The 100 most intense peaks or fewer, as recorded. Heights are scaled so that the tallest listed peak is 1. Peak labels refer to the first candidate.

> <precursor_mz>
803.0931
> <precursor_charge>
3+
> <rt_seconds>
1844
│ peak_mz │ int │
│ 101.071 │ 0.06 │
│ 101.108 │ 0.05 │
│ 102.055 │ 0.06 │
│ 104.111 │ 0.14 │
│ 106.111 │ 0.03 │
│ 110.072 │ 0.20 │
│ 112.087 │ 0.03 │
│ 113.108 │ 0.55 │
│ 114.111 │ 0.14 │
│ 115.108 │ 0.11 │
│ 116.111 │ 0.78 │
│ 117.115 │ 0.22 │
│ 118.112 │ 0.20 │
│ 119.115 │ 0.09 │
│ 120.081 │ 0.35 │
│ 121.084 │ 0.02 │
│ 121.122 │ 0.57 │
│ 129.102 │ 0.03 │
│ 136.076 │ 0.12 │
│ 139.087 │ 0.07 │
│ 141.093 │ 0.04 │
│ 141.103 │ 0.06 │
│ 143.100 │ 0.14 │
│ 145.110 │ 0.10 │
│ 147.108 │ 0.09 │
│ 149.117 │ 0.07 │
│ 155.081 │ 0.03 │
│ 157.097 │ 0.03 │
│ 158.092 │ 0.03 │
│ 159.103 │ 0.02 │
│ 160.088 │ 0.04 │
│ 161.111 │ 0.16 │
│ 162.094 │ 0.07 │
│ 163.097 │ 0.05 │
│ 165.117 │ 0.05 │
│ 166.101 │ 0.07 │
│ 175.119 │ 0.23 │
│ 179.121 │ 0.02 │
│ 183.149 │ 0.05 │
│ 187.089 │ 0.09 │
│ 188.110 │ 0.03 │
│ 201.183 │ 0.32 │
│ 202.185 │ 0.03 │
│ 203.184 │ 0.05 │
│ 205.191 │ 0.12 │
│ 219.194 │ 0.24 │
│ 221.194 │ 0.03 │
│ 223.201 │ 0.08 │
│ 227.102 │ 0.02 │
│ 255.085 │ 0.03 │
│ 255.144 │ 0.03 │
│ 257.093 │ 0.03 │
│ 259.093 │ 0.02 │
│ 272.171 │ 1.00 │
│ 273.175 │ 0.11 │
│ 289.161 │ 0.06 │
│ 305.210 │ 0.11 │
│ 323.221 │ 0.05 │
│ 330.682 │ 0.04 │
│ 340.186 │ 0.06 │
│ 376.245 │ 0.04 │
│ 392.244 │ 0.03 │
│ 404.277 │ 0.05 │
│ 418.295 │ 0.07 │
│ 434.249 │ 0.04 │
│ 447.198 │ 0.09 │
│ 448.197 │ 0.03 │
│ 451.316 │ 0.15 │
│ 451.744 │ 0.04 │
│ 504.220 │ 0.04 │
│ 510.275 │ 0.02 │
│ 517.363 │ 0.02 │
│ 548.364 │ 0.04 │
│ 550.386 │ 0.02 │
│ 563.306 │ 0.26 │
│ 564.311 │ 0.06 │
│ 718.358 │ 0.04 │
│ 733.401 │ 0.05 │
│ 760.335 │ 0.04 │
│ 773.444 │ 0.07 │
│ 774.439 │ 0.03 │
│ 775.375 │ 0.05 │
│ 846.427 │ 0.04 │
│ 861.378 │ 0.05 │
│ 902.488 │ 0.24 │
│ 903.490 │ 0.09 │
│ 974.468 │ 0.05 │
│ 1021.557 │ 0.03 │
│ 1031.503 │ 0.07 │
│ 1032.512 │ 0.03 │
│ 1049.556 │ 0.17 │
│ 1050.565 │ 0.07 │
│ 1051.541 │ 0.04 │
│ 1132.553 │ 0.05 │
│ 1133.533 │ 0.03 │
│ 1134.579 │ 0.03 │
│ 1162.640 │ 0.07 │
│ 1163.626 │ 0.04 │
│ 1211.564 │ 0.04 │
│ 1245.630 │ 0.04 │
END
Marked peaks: 175.119 y1 +R; 272.171 y2 +P; 718.358 y6; 775.375 y7 +G; 846.427 y8 +A; 974.468 y9 +Q; 1031.503 y10 +G; 1132.553 y11 +T; 1245.630 y12 +I; 392.244 b1 +[+304.2054]-S; 563.306 b3 +GN; 773.444 b5 +PI; 902.488 b6 +E; 1049.556 b7 +F; 1162.640 b8 +I; 158.092 y1-NH3; 255.144 y2-NH3; 1021.557 a7; 340.186 int PIE; 447.198 int PPHD; 101.071 Q immonium; 102.055 E immonium; 110.072 H immonium; 112.087 R-NH3 immonium; 305.210 intact tag; 113.108 reporter; 114.111 reporter; 115.108 reporter; 116.111 reporter; 117.115 reporter; 118.112 reporter; 119.115 reporter; 121.122 reporter; 273.175 y2 isotope; 448.197 int PPHD isotope; 564.311 b3 isotope; 903.490 b6 isotope; 1032.512 y10 isotope; 1050.565 b7 isotope
Match: [+304.2054]-SGNPIEFIITGQAGPPHDPR (very high, 99%)
Modified residues: an iTRAQ 8-plex tag on the N-terminus
Molecular formula: C100[13C]7H167N30[15N]O32
Intensity explained: 61%
Cleavages seen: 14 of 19
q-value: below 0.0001
From protein: Adenosine deaminase RNA specific (A0A3Q1FV09)
Position in protein: 711-730
Taxon: Acanthochromis polyacanthus

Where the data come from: The biological source of the sample is Acanthochromis polyacanthus. Protease: trypsin. The mass spectrometer used for acquisition was Q Exactive HF.